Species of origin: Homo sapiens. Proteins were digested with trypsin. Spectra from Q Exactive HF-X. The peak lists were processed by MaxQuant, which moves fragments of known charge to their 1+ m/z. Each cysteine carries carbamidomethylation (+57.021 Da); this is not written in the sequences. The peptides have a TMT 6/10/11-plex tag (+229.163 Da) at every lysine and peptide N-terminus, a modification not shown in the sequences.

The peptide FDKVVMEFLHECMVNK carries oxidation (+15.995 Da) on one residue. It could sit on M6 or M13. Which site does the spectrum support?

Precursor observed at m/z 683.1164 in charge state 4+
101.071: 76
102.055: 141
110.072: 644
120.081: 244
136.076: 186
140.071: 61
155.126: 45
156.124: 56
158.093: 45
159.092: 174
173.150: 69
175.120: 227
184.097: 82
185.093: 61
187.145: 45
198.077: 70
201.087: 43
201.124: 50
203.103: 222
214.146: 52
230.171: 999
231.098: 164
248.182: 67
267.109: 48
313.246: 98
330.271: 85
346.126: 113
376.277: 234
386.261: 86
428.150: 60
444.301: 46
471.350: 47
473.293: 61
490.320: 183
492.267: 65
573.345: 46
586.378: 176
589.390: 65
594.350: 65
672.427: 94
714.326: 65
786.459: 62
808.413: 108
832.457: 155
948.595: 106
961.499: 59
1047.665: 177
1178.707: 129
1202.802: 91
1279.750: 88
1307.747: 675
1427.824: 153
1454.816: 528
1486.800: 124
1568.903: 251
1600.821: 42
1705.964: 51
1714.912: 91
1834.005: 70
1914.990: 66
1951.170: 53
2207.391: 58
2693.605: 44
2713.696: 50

The modification sits at M13, so the peptide is FDKVVMEFLHECM[+15.9949]VNK. The fragment evidence, b6 at 1178.707, b7 at 1307.747 and b8 at 1454.816, agrees with M13 but not with M6.

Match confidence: 99%
Matched peaks:
| m/z | ion |
|---|---|
| 102.055 | imm(E) |
| 110.072 | imm(H) |
| 120.081 | imm(F) |
| 230.171 | whole tag |
| 376.277 | y1 |
| 473.293 | y2-17 |
| 490.320 | y2 |
| 492.267 | b2 |
| 589.390 | y3 |
| 672.427 | y4-64 |
| 832.457 | y5-64 |
| 948.595 | b4 |
| 961.499 | y6-64 |
| 1047.665 | b5 |
| 1178.707 | b6 |
| 1279.750 | a7 |
| 1307.747 | b7 |
| 1454.816 | b8 |
| 1834.005 | b11 |